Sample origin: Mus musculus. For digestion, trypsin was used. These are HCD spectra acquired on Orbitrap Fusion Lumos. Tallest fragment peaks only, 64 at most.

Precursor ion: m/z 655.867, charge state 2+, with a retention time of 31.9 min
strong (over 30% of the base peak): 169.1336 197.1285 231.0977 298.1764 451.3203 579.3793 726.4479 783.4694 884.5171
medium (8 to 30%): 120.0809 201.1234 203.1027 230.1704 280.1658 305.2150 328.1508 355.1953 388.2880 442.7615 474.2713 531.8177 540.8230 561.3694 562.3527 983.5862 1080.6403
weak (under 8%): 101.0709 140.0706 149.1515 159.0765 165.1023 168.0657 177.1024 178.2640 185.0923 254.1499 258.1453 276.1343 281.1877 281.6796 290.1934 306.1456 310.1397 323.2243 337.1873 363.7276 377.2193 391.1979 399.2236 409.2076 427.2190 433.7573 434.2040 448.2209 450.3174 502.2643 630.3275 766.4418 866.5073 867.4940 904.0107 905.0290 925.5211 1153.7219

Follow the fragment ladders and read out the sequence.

The precursor ion at m/z 655.867 carries charge 2+, so its neutral mass is 1309.719 Da.

From a start of water plus a proton (19.018), the y ions read from the C-terminal end:
y1 451.3203: +432.3025 = K(+304.21)
y2 579.3793: +128.0590 = Q
y3 726.4479: +147.0686 = F
y4 783.4694: +57.0215 = G
y5 884.5171: +101.0477 = T
y6 983.5862: +99.0691 = V
y7 1080.6403: +97.0541 = P
Subtracting the last y ion from MH+: 230.09 = possibly E + T

Take a proton (1.007) as the start and read the b series from the N-terminus:
b2 231.0977: +230.0904 = possibly E + T, or M + V
b3 328.1508: +97.0531 = P
b4 427.2190: +99.0682 = V

What the steps support is <gap 230.0904>PVTGFQK[TMTpro]; they leave the rest open.

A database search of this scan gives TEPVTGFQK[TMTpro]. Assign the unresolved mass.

230.0904 = TE (calculated 230.090)
Its calculated mass is 1309.720 Da, and the precursor gives 1309.719.

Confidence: high
Marked peaks: imm. Q = 101.0709 | imm. F = 120.0809 | TG internal = 159.0765 | PV-CO internal = 169.1336 | PV internal = 197.1285 | VT internal = 201.1234 | a2 = 203.1027 | b2 = 231.0977 | VTG internal = 258.1453 | FQ internal = 276.1343 | PVT-H2O internal = 280.1658 | PVT internal = 298.1764 | whole tag = 305.2150 | TGF internal = 306.1456 | b3-H2O = 310.1397 | b3 = 328.1508 | PVTG internal = 355.1953 | a4 = 399.2236 | b4-H2O = 409.2076 | b4 = 427.2190 | y5-H2O(2+) = 433.7573 | TGFQ internal = 434.2040 | y5(2+) = 442.7615 | y1 = 451.3203 | PVTGF internal = 502.2643 | y7-H2O(2+) = 531.8177 | y7(2+) = 540.8230 | y2-H2O = 561.3694 | y2-NH3 = 562.3527 | y2 = 579.3793 | PVTGFQ internal = 630.3275 | y3 = 726.4479 | y4-NH3 = 766.4418 | y4 = 783.4694 | y5-H2O = 866.5073 | y5-NH3 = 867.4940 | y5 = 884.5171 | y6 = 983.5862 | y7 = 1080.6403